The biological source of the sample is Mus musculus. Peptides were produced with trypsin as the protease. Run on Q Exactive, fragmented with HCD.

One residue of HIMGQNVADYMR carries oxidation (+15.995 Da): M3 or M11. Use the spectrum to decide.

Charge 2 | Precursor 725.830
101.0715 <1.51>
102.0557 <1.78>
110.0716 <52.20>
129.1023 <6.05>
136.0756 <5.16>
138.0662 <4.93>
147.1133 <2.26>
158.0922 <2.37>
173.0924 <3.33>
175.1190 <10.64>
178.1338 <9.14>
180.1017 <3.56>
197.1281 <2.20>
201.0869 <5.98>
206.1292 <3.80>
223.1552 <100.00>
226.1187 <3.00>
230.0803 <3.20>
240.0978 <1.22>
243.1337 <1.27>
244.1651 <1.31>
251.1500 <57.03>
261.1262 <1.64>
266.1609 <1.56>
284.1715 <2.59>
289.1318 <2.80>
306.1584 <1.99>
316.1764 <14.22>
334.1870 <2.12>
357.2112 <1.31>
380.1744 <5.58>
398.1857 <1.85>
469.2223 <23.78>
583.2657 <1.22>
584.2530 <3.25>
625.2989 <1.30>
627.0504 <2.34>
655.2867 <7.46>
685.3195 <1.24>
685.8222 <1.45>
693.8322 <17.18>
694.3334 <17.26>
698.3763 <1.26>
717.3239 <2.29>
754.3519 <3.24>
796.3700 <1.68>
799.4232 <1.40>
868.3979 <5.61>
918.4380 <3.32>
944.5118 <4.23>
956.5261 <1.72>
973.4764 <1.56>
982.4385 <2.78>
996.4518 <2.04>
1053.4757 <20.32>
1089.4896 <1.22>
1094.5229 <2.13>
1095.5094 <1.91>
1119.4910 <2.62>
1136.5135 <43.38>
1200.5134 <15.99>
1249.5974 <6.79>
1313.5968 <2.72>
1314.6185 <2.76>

M3 accounts for y3 at 469.2223, y5 at 655.2867 and y9 at 1053.4757, which M11 cannot do. The peptide is HIM(ox)GQNVADYMR, with the modification on M3.

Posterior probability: 0.99
Identified fragments:
175.1190 y1
306.1584 y2
469.2223 y3
584.2530 y4
655.2867 y5
754.3519 y6
868.3979 y7
996.4518 y8
1053.4757 y9
1200.5134 y10
1313.5968 y11
251.1500 b2
398.1857 b3
583.2657 b5
796.3700 b7
982.4385 b9
158.0922 y1-NH3
289.1318 y2-NH3
1136.5135 y10-CH4SO
1249.5974 y11-CH4SO
334.1870 b3-CH4SO
380.1744 b3-H2O
918.4380 b9-CH4SO
223.1552 a2
693.8322 precursor-CH4SO^2
717.3239 precursor-NH3^2
261.1262 internal IM(ox)
101.0715 imm. Q
110.0716 imm. H
136.0756 imm. Y
694.3334 precursor-CH4SO^2 isotope